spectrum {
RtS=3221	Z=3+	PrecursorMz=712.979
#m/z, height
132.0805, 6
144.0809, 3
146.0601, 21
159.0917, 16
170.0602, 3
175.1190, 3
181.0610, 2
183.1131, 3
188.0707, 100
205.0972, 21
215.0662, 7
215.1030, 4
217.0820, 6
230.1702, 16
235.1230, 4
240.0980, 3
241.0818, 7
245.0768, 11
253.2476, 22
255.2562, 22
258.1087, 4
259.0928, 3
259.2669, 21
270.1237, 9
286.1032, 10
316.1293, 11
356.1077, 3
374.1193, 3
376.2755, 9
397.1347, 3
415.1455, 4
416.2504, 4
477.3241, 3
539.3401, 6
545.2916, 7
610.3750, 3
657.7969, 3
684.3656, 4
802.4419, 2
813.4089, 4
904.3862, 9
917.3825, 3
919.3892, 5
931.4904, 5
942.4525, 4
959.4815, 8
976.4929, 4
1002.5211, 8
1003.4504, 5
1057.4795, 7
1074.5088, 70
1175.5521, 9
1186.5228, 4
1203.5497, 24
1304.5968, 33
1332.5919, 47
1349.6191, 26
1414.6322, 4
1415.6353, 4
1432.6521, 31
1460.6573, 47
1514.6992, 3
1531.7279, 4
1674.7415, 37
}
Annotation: 205.0972 [y1], 416.2504 [b1], 545.2916 [b2], 959.4815 [b5], 1074.5088 [b6], 1203.5497 [b7], 1332.5919 [b8], 1460.6573 [b9], 1674.7415 [b11], 316.1293 [y2-H2O], 684.3656 [b3-NH3], 813.4089 [b4-NH3], 942.4525 [b5-NH3], 1057.4795 [b6-NH3], 1186.5228 [b7-NH3], 657.7969 [b8-H2O++], 931.4904 [a5], 1175.5521 [a7], 1304.5968 [a8], 1432.6521 [a9], 356.1077 [internal EED-H2O], 374.1193 [internal EED], 159.0917 [imm(W)], 230.1702 [whole tag]
Suggested sequence: (tmt)-WEREEDEEQVDEEW
Estimated probability: 0.99
Close rivals: n/a
Modifications: a TMT 6/10/11-plex tag on the N-terminus
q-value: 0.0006
Cleavage: one end was not made by the enzyme

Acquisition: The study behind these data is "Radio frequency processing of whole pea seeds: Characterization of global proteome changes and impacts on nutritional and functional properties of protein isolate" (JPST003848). Derived from Lathyrus oleraceus subsp. oleraceus. The sample: material: seed protein isolate. Peptides were produced with trypsin as the protease. Measurements were performed with Q Exactive as the instrument.